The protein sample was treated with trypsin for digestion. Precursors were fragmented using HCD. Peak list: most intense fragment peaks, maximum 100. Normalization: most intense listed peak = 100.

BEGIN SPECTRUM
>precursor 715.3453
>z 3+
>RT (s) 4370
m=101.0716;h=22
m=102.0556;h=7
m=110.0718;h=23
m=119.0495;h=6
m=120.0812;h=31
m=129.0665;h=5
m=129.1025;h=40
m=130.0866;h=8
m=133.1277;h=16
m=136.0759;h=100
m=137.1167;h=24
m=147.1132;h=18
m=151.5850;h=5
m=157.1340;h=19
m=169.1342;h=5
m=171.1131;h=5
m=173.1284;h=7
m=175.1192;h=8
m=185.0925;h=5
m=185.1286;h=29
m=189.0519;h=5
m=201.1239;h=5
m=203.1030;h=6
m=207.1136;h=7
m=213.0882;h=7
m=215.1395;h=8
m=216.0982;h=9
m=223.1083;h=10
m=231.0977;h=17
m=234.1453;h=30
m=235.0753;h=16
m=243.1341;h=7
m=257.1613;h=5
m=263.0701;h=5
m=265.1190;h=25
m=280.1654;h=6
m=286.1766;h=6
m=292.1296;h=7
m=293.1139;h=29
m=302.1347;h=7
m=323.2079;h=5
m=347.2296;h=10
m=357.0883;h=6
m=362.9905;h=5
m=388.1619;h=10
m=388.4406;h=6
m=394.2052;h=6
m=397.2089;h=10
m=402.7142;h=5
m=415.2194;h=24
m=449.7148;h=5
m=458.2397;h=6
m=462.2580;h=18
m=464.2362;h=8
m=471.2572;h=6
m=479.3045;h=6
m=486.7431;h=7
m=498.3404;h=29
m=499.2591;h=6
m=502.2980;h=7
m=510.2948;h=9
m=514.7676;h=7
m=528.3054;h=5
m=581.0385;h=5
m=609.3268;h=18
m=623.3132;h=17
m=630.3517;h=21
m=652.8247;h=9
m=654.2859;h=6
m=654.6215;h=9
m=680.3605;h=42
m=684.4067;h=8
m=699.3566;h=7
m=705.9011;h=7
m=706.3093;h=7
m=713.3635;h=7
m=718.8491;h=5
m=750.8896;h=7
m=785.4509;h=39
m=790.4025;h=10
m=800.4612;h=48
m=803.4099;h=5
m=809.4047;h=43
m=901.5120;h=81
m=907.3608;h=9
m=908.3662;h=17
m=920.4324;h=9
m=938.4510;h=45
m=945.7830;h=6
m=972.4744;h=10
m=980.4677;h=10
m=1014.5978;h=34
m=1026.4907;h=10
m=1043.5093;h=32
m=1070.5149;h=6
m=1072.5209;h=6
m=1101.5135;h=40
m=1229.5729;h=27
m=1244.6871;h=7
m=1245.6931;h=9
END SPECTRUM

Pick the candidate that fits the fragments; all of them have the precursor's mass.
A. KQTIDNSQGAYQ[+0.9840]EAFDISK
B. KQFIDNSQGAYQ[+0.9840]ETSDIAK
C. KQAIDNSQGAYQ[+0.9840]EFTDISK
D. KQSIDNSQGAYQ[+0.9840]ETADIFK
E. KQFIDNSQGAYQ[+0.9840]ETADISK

Choice A (KQTIDNSQGAYQ[+0.9840]EAFDISK).

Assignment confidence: 99%
Fragment annotation:
147.1132	y1
234.1453	y2
347.2296	y3
462.2580	y4
609.3268	y5
680.3605	y6
809.4047	y7
938.4510	y8
1101.5135	y9
1229.5729	y11
257.1613	b2
394.2052	b7(2+)
972.4744	b9
486.7431	b9(2+)
1043.5093	b10
129.1025	y1-H2O
130.0866	y1-NH3
920.4324	y8-H2O
449.7148	b8-NH3(2+)
1026.4907	b10-NH3
1072.5209	precursor(2+)
292.1296	internal GAY
101.0716	imm. Q
102.0556	imm. E
120.0812	imm. F
136.0759	imm. Y